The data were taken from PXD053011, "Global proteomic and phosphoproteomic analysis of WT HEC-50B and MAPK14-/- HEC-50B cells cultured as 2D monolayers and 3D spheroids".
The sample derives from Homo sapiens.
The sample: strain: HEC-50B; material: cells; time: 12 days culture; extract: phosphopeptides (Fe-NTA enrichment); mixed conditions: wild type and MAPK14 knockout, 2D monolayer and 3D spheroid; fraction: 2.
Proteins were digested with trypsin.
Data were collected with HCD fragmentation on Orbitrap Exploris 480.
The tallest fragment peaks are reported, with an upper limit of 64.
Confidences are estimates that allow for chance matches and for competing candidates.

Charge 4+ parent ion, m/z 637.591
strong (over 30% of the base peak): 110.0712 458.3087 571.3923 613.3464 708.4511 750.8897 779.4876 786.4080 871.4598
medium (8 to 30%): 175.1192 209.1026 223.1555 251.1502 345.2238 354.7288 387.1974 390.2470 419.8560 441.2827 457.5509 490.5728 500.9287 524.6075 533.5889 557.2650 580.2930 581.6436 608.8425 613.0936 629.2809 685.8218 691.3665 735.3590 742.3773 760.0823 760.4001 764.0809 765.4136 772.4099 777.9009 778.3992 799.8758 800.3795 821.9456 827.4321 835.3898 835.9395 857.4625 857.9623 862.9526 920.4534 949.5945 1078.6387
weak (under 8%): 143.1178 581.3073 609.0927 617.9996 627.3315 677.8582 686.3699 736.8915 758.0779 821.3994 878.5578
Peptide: [TMTpro]-DRDS[Phospho]QRDLVEAVAHILGIR
Posterior probability: 99%
Modifications: a TMTpro tag on the N-terminus and phosphorylation on S4; Elemental formula: C99[13C]7H181N32[15N]2O36P; Monoisotopic mass: 2546.3291 Da; Matched intensity: 75%; Bond coverage: 12 of 18; Source protein: Fatty acid synthase (FASN, P49327); Position in protein: 2120-2138; Organism: Homo sapiens; Observed mass: 2546.335 Da; Residues whose order the peaks leave open: D1-D3, S4-D7, G17-I18
Annotation:
110.0712 → imm. H
175.1192 → y1
209.1026 → int AH
223.1555 → int HI-CO
251.1502 → int HI
345.2238 → y3
354.7288 → y6(2+)
390.2470 → y7(2+)
419.8560 → b7(3+)
441.2827 → y4-NH3
457.5509 → b8(3+)
458.3087 → y4
490.5728 → b9(3+)
533.5889 → b10(3+)
557.2650 → b11(3+)
571.3923 → y5
580.2930 → b7-H3PO4(2+)
613.0936 → p-H3PO4(4+)
613.3464 → p-H3PO4(4+) 13C
629.2809 → b7(2+)
685.8218 → b8(2+)
686.3699 → b9-H3PO4(2+)
691.3665 → b3
708.4511 → y6
735.3590 → b9(2+)
750.8897 → b10-H3PO4(2+)
779.4876 → y7
786.4080 → b11-H3PO4(2+)
799.8758 → b10(2+)
800.3795 → b10(2+) 13C
835.3898 → b11(2+)
835.9395 → b12-H3PO4(2+)
871.4598 → b13-H3PO4(2+)
878.5578 → y8
920.4534 → b13(2+)
949.5945 → y9
1078.6387 → y10